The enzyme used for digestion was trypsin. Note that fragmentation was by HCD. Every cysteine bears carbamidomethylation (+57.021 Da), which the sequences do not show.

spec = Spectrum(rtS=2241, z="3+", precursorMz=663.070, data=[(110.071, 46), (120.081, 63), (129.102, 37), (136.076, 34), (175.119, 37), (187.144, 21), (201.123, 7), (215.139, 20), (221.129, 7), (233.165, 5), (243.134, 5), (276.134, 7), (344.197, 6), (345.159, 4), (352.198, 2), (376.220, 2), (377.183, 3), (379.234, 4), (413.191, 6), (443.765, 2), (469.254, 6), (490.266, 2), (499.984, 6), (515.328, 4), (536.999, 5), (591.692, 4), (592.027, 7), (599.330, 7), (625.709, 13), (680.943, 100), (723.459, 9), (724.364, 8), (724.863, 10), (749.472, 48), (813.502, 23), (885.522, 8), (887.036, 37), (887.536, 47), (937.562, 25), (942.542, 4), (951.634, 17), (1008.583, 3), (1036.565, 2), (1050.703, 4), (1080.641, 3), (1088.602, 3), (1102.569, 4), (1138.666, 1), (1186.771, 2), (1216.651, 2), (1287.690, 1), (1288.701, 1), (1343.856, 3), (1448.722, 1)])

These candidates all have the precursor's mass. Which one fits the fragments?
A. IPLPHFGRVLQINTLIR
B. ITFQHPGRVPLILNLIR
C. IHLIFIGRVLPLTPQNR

B, sequence ITFQHPGRVPLILNLIR.

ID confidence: 0.99
Fragment annotation: 175.119 y(1); 515.328 y(4); 951.634 y(8); 1050.703 y(9); 680.943 y(12)++; 749.472 y(13)++; 813.502 y(14)++; 887.036 y(15)++; 591.692 y(15)+++; 937.562 y(16)++; 215.139 b(2); 490.266 b(4); 469.254 b(8)++; 1036.565 b(9); 1343.856 y(12)-NH3; 344.197 b(3)-H2O; 187.144 a(2); 276.134 internal FQ; 377.183 internal TFQ; 413.191 internal FQH; 110.071 immonium H; 120.081 immonium F; 592.027 y(15)+++ 13C; 887.536 y(15)++ 13C